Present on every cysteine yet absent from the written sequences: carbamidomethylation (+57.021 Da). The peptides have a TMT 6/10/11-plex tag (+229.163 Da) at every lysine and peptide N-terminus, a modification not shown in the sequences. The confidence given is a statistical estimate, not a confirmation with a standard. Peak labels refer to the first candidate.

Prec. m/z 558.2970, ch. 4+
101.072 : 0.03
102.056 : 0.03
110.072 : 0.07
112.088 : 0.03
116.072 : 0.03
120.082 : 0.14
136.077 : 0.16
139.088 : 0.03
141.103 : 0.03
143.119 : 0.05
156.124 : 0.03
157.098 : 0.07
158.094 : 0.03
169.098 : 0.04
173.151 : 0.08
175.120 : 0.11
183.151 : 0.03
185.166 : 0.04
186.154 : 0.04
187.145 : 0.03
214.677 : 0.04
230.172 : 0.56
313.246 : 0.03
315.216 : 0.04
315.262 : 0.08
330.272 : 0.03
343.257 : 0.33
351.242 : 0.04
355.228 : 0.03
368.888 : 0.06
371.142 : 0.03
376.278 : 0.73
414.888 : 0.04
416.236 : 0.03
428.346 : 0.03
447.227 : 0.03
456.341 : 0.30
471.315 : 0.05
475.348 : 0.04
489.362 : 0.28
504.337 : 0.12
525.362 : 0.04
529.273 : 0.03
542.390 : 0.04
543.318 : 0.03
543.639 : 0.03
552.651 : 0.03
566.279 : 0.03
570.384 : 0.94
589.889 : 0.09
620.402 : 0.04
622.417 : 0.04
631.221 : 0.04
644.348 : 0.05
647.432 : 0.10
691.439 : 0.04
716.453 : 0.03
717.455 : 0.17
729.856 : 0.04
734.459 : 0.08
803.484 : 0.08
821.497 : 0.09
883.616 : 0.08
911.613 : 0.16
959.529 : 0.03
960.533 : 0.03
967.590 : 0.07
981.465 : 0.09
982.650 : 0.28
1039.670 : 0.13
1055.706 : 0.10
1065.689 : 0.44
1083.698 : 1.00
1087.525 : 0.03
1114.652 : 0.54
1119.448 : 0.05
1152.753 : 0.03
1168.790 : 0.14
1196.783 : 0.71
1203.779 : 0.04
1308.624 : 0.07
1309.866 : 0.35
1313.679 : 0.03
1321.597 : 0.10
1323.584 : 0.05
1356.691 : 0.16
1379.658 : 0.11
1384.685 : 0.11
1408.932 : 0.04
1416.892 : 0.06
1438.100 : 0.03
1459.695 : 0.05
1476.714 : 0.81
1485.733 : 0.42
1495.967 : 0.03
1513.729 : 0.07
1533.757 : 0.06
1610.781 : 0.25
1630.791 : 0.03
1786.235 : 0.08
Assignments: no assignments
Peptide call: unknown

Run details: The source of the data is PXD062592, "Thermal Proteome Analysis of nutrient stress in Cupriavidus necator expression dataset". The sample is from Cupriavidus necator H16. Experimental condition: strain: H16; material: cells. Proteolytic enzyme: trypsin. Measured on Q Exactive. Peaks come from MaxQuant's processed lists, in which most multiply charged fragments are given as 1+.